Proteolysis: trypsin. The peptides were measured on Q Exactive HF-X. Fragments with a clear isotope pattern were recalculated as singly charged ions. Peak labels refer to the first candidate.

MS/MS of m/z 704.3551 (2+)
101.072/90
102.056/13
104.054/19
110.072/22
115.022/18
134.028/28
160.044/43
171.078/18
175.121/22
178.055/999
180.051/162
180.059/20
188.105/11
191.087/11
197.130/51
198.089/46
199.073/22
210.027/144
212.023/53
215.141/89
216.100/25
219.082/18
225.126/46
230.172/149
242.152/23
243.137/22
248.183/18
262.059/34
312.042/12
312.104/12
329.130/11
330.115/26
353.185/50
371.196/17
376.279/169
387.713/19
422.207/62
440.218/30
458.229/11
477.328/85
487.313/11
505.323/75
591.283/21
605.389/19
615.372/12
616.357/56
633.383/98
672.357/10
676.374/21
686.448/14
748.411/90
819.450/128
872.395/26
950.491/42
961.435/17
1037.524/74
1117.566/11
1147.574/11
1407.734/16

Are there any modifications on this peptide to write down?
Yes, the peptide is modified: a TMT 6/10/11-plex tag on K10.

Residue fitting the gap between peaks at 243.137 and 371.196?
A gap of 128.059 fits glutamine (Q), residue mass 128.059.

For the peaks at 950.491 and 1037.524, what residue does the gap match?
The residue matching the gap of 87.033 is serine (S), residue mass 87.032.

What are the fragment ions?
376.279 = y1; 505.323 = y2; 633.383 = y3; 748.411 = y4; 819.450 = y5; 950.491 = y6; 1037.524 = y7; 243.137 = b2; 371.196 = b3; 458.229 = b4; 487.313 = y2-H2O; 615.372 = y3-H2O; 616.357 = y3-NH3; 1147.574 = y8-H2O; 225.126 = b2-H2O; 353.185 = b3-H2O; 440.218 = b4-H2O; 102.056 = a1; 215.141 = a2; 101.072 = immonium Q; 104.054 = immonium M; 230.172 = intact tag

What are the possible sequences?
ELQSMADQEK(+229.16) (high)

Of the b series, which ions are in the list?
b2, b3 and b4.

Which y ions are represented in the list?
y1, y2, y3, y4, y5, y6 and y7.

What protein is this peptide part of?
Pyrroline-5-carboxylate reductase 2 (PYCR2, Q96C36), residues 267 to 276.